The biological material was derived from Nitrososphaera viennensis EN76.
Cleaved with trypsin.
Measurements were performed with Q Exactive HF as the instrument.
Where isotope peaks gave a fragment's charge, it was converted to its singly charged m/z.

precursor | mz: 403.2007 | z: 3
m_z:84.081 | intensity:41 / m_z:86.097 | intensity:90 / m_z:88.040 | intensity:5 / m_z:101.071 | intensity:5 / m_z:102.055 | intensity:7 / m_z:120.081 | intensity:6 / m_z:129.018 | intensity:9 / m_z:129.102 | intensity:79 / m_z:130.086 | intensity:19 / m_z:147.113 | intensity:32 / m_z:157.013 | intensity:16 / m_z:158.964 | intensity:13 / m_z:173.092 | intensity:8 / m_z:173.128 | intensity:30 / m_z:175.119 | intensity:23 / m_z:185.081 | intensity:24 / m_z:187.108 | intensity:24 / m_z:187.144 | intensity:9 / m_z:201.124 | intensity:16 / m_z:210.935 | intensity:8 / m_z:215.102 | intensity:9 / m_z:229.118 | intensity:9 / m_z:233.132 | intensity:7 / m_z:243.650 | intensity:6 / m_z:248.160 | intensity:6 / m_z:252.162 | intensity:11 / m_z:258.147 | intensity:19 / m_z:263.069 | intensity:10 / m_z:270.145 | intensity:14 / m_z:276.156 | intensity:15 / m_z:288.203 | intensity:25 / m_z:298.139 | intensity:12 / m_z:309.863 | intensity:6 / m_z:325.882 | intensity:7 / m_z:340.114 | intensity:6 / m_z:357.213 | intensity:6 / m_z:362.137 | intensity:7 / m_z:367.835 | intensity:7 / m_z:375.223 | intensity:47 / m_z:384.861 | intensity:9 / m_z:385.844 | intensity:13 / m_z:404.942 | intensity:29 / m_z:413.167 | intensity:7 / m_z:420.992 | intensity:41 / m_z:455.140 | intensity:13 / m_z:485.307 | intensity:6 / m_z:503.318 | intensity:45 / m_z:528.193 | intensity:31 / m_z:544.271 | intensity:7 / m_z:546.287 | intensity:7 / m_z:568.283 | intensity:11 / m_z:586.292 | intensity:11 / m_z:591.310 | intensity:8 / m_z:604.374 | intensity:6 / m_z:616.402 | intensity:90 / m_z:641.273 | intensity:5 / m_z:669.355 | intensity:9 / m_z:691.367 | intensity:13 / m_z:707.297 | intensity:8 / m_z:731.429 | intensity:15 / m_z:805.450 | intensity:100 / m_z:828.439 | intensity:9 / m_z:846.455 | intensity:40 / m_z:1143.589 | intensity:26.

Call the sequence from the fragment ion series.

From precursor m/z 403.2007 and charge 3+, the neutral mass comes to 1206.580 Da.

y fragments, read from the C-terminus, starting with one water and one proton (19.018):
y1 147.113: +128.095 = K
y2 276.156: +129.043 = E
y3 375.223: +99.067 = V
y4 503.318: +128.095 = K
y5 616.402: +113.084 = L/I
y6 731.429: +115.027 = D
y7 846.455: +115.026 = D
Last y ion to whole peptide (MH+): 361.13 = unidentified residues

Starting from a proton (1.007), the b series reads from the N-terminus:
b2 263.069: +262.062 = possibly D + M(+15.99), or M + M
b3 362.137: +99.068 = V

These singly charged ions give only part of the sequence: [gap 262.062]VDDLKVEK. Each L may be isoleucine.

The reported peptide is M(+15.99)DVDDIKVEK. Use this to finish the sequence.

262.062 Da is M(+15.99)D, whose residues add up to 262.062.
The whole peptide comes to 1206.580 Da, against 1206.580 measured.

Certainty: very strong, 99%
Fragment matches: 616.402 (y5); 86.097 (immonium L/I); 129.102 (y1-H2O); 375.223 (y3); 503.318 (y4); 84.081 (immonium K-NH3); 846.455 (y7); 147.113 (y1); 528.193 (b5-CH4SO); 258.147 (y2-H2O); 130.086 (y1-NH3); 276.156 (y2); 731.429 (y6); 298.139 (b3-CH4SO); 252.162 (y4²⁺); 263.069 (b2); 828.439 (y7-H2O); 362.137 (b3); 102.055 (immonium E); 413.167 (b4-CH4SO); 485.307 (y4-H2O); 243.650 (y4-NH3²⁺); 357.213 (y3-H2O); 88.040 (immonium D); 641.273 (b6-CH4SO)